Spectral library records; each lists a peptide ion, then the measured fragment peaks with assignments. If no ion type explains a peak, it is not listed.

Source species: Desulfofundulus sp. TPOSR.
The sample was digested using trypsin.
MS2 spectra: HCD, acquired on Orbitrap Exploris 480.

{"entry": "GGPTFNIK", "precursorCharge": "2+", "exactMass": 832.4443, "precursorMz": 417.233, "peak_mz": [115.05,120.08,127.09,129.10,130.09,147.11,155.08,171.11,181.10,199.11,212.11,221.13,231.11,249.13,260.20,262.12,302.68,328.17,346.18,351.21,351.70,357.22,360.21,363.17,374.24,379.71,408.23,442.21,460.22,476.25,521.31,604.35,622.36,701.40,719.41], "i": [19,5,6,16,10,19,4,12,3,8,3,2,2,4,10,6,6,2,2,3,2,3,100,7,11,10,8,2,12,4,42,5,74,8,20], "annotation": ["b2","Imm-F","int(GP-CO)","y1-H2O","y1-NH3","y1","int(GP)","int(PT-CO)","int(PT-H2O)","int(PT)","b3","int(TF-CO)","int(TF-H2O)","int(TF)","y2","int(FN)","y5-H2O 2+","int(PTF-H2O)","int(PTF)","y6-H2O 2+","y6-NH3 2+","y3-NH3","y6 2+","int(TFN)","y3","y7-H2O 2+","precursor-H2O 2+","b5-H2O","b5","int(TFNI)","y4","y5-H2O","y5","y6-H2O","y6"]}
Assignment confidence: 99%

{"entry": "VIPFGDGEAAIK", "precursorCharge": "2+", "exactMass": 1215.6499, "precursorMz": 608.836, "peak_mz": [120.08,129.10,130.09,147.11,185.17,213.16,217.13,245.13,260.20,302.15,329.15,331.23,402.28,417.18,493.75,502.76,559.30,588.34,703.36,742.37,760.39,907.46,1004.51], "i": [4,8,3,7,34,9,28,12,3,2,1,2,4,6,1,100,1,10,3,1,53,39,41], "annotation": ["Imm-F","y1-H2O","y1-NH3","y1","a2","b2","int(PF-CO)","int(PF)","y2","int(PFG)","int(GEAA)","y3","y4","int(PFGD)","y10-H2O 2+","y10 2+","y11 2+","y6","y7","y8-H2O","y8","y9","y10"]}
Assignment confidence: 99%